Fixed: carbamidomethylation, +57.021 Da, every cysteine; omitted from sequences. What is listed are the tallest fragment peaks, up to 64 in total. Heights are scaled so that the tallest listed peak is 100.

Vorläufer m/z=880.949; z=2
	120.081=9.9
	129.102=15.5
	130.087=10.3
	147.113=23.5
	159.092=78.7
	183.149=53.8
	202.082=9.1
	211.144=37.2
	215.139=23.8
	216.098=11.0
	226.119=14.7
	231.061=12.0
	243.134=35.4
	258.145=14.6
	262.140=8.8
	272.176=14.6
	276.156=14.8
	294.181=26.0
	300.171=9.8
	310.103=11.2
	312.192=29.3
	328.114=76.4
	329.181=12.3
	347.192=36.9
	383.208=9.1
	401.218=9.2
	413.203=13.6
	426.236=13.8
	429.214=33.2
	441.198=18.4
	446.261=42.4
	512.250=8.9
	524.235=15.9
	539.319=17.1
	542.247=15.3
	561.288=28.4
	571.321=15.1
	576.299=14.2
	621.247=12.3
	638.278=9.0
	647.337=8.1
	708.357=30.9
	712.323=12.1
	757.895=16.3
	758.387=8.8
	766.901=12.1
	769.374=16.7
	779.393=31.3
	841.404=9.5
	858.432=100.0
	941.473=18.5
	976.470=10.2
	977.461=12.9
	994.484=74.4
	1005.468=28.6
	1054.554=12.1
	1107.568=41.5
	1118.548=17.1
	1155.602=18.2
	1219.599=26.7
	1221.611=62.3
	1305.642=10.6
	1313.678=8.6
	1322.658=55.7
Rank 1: LEWLTLM[Oxidation]PNASNLDK (99%)
Theoretical neutral mass: 1759.8815 Da
Explained intensity: 33%
Bond coverage: 10 of 14
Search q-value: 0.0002
Protein: Extended synaptotagmin-2 (ESYT2, A0FGR8)
Organism: Homo sapiens
Residues the ladder does not order: L1-E2, P8-N9, S11-L13
Ion assignments:
- 129.102: y1-H2O
- 130.087: y1-NH3
- 147.113: y1
- 159.092: imm. W
- 215.139: a2
- 243.134: b2
- 262.140: y2
- 401.218: a3
- 429.214: b3
- 576.299: y5
- 647.337: y6
- 841.404: y8-NH3
- 858.432: y8
- 941.473: y9-CH4SO
- 1005.468: y9
- 1054.554: y10-CH4SO
- 1118.548: y10
- 1155.602: y11-CH4SO
- 1219.599: y11
Likely also present: DDPLTNLNTAFDVAEK, 2+, precursor 881.93. Ions: b2 231.061, y2 276.156, b3 328.114, y3 347.192, b4 441.198, y4 446.261, b5 542.247, y5 561.288, y6 708.357, b7 769.374, y7 779.393, y9 994.484, y10 1107.568, y11 1221.611, y12 1322.658

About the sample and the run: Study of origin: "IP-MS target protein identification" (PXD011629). Conditions of this sample: material: SDS-PAGE gel band of immunoprecipitate; treatment: immunoprecipitation with monoclonal antibody; extract: antibody pull-down, in-gel digest. The proteins underwent trypsin digestion. Fragmentation | HCD.